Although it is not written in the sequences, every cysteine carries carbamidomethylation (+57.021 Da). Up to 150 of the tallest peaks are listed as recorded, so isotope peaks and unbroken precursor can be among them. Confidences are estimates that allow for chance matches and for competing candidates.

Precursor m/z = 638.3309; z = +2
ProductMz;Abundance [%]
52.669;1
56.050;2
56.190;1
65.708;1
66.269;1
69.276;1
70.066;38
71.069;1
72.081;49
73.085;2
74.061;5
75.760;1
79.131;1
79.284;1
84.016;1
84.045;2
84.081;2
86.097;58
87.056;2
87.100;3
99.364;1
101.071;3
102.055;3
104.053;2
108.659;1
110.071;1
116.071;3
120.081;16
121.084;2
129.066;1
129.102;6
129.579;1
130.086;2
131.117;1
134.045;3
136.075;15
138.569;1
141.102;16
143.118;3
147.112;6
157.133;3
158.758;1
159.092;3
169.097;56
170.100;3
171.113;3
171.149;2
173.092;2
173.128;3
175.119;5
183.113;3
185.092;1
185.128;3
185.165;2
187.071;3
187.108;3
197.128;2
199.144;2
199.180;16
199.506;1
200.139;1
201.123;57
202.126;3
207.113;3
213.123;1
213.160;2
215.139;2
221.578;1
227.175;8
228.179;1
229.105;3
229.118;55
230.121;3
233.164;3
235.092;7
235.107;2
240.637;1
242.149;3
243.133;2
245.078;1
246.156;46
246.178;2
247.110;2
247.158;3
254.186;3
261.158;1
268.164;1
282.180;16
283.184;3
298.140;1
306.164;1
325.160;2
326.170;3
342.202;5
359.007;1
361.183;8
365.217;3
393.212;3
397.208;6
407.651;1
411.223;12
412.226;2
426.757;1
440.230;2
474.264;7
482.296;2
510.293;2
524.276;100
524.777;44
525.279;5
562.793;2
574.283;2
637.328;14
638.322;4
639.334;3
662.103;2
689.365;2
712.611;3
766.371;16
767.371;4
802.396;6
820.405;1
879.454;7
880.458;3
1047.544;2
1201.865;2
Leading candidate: VEPAIEYLDAR
Posterior probability: 0.99
Could also be: -
Calculated mass: 1274.6507 Da; Mass error: -2.7 ppm; Intensity explained: 75%; Measured neutral mass: 1274.647 Da; Stretches of unproven order: V1-E2, E6-Y7
Fragment ions: y(1) 175.12, y(2) 246.16, y(3) 361.18, y(4) 474.26, y(6) 766.37, y(7) 879.45, y(7)^2+ 440.23, y(9) 1047.54, y(9)^2+ 524.28, b(2) 229.12, b(3) 326.17, b(4) 397.21, b(5) 510.29, b(7) 802.40, a(2) 201.12, a(5) 482.30, internal PA-CO 141.10, internal AI-CO 157.13, internal PA 169.10, internal AI 185.13, internal DA 187.07, internal IE-CO 215.14, internal IE 243.13, internal PAI 282.18, internal EPA 298.14, internal EPAI 411.22, internal PAIEY 574.28, imm(P) 70.07, imm(V) 72.08, imm(E-H2O) 84.05, imm(L/I) 86.10, imm(E) 102.06, imm(Y) 136.08, imm(P) isotope 71.07, imm(V) isotope 73.09, imm(L/I) isotope 87.10, internal PA isotope 170.10, a(2) isotope 202.13, b(2) isotope 230.12, y(2) isotope 247.16, internal PAI isotope 283.18, internal EPAI isotope 412.23, y(9)^2+ isotope 524.78, y(9)^2+ 2nd isotope 525.28, y(6) isotope 767.37, y(7) isotope 880.46

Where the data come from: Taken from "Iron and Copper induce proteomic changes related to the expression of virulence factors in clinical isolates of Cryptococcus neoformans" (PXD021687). Origin (species): Cryptococcus neoformans VNI. Recorded for this sample: strain: clinical isolate 2807 (VNI); material: cytoplasmic protein extract of yeast cells; medium: minimal medium. Proteolysis: trypsin. MS/MS acquired on Q Exactive HF.